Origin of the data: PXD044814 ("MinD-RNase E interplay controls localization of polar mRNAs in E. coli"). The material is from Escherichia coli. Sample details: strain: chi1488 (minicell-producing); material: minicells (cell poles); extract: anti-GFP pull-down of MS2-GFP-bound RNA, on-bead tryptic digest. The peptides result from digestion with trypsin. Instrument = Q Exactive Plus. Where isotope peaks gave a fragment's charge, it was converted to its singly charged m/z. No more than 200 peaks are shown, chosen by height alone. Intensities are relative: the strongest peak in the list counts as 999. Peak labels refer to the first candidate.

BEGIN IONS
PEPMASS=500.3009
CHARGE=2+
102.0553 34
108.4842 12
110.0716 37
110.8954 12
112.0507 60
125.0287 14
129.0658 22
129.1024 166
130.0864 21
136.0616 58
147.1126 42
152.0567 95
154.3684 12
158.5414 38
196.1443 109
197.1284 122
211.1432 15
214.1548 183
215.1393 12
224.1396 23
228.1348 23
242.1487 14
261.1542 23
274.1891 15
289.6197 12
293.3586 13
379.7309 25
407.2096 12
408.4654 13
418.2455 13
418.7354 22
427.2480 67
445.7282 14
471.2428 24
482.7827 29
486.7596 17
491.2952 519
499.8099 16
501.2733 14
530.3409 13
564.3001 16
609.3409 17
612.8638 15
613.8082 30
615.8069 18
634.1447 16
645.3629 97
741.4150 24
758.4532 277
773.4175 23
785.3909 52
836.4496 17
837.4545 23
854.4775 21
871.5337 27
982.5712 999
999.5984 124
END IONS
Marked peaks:
  129.1024 y(1)-H2O
  130.0864 y(1)-NH3
  147.1126 y(1)
  214.1548 a(2)
  224.1396 b(2)-H2O
  242.1487 b(2)
  261.1542 y(2)
  379.7309 y(6) 2+
  418.2455 b(7)-H2O 2+
  418.7354 b(7)-NH3 2+
  427.2480 b(7) 2+
  491.2952 precursor-H2O 2+
  530.3409 y(4)
  609.3409 b(5)-NH3
  645.3629 y(5)
  741.4150 y(6)-NH3
  758.4532 y(6)
  836.4496 b(7)-NH3
  871.5337 y(7)
  999.5984 precursor
Assignment: QILDRLNK
Confidence in the match: confident
Mods: none
Monoisotopic mass: 998.5873 Da
Bonds covered: 6 of 7
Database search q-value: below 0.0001
Order not shown by the fragments: R5-L6